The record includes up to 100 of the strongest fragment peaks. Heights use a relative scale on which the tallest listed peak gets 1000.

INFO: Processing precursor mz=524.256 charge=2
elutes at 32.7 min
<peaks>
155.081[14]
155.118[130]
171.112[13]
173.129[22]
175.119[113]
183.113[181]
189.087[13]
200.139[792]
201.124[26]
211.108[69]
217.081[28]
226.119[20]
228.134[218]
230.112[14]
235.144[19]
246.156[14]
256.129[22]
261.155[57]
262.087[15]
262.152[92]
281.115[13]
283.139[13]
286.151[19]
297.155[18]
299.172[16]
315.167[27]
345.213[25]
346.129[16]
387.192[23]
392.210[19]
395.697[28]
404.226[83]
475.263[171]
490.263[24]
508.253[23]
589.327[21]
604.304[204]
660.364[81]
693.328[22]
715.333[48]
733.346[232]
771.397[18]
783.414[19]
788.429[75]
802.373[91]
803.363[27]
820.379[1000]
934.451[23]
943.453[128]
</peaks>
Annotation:
- 173.13: int(LS-CO)
- 175.12: y1
- 183.11: int(LS-H2O)
- 189.09: int(SE-CO)
- 200.14: a2
- 201.12: int(LS)
- 211.11: b2-NH3
- 217.08: int(SE)
- 228.13: b2
- 230.11: int(TQ)
- 286.15: y2-NH3
- 297.16: b3-H2O
- 315.17: b3
- 404.23: y3
- 475.26: y4
- 604.30: y5
- 715.33: y6-H2O
- 733.35: y6
- 802.37: y7-H2O
- 803.36: y7-NH3
- 820.38: y7
Matches:
  NLSEEATQR - 99%
Mods: none | Formula: C41H70N14O18 | Matched intensity: 78% | From protein: Exopolyphosphatase (ppx, Q9ZN70) | Position in protein: 61-69 | Organism: Pseudomonas aeruginosa | Observed mass: 1046.497 Da
Probable co-eluting peptide: TC(+57.02)QAVIDSR, charge 2, m/z 525.26; its peaks: b2 262.09, y2 262.15, y4 490.26, y5 589.33, y6 660.36, y7 788.43

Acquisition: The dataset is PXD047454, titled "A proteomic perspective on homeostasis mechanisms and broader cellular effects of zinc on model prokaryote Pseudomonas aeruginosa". Derived from Pseudomonas aeruginosa PAO1. Recorded for this sample: material: cells; medium: M9 minimal medium; time: 16 h (mid-log phase). Protein cleavage by trypsin. Instrument = Q Exactive.